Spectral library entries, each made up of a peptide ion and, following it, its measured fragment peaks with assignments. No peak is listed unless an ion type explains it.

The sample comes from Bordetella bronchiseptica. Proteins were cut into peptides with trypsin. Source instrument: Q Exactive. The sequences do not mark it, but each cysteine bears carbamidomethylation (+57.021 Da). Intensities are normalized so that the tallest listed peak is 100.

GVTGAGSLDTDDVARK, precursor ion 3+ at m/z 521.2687
101.072 19 int(GA-CO)
112.087 7 imm R-NH3
129.066 14 int(GA)
129.103 100 a2
130.087 11 y1-NH3
131.082 13 int(TG-CO)
141.066 9 int(TG-H2O)
145.061 6 int(GS)
147.113 13 y1
157.097 25 b2
159.077 31 int(TG)
173.129 10 int(VT-CO)
186.087 11 int(GAG)
201.123 15 int(VT)
230.114 8 int(TGA)
240.134 6 b3-H2O
374.250 10 y3
473.321 10 y4
588.344 10 y5
703.380 11 y6
804.425 15 y7
919.449 19 y8
How sure: 90%